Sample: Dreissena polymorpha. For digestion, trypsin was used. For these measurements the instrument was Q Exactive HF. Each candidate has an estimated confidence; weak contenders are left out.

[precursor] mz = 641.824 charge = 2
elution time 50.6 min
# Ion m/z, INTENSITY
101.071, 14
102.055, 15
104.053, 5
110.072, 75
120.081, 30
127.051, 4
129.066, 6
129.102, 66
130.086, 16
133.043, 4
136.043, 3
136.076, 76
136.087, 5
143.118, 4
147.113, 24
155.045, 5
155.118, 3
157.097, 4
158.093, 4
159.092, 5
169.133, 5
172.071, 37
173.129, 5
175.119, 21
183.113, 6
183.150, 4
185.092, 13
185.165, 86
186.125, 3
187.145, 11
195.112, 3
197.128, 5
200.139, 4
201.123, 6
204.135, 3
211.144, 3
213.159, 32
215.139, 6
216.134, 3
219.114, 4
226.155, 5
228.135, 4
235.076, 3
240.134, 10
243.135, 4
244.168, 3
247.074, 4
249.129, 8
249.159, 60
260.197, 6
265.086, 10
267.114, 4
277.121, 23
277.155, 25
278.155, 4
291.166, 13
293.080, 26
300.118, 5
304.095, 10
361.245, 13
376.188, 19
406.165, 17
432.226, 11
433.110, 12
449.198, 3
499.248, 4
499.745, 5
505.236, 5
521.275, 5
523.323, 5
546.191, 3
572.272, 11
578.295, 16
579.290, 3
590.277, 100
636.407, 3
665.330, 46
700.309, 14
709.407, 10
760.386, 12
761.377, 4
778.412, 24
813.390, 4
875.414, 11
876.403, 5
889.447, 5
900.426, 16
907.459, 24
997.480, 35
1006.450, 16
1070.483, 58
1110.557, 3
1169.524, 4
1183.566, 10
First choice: VLM[+31.9898]ELSGC[+57.0215]TLK
How sure: probable
Backbone bonds with an ion: 10 of 10
Source protein: Vitellogenin domain-containing protein (DPMN_192633, A0A9D4BFA6)
Protein positions: 89-99
Organism: Dreissena polymorpha
Order not fixed by the main ion series: none
Ion assignments: 147.113 [y1 +K], 260.197 [y2 +L], 361.245 [y3 +T], 521.275 [y4 +C[+57.0215]], 578.295 [y5 +G], 665.330 [y6 +S], 778.412 [y7 +L], 907.459 [y8 +E], 1070.483 [y9 +M[+31.9898]], 1183.566 [y10 +L], 213.159 [b2 +VL], 376.188 [b3 +M[+31.9898]], 505.236 [b4 +E], 129.102 [y1-H2O], 130.086 [y1-NH3], 761.377 [y7-NH3], 889.447 [y8-H2O], 185.165 [a2], 406.165 [int. LM[+31.9898]E], 102.055 [immonium E], 104.053 [immonium M], 133.043 [immonium C(cam)]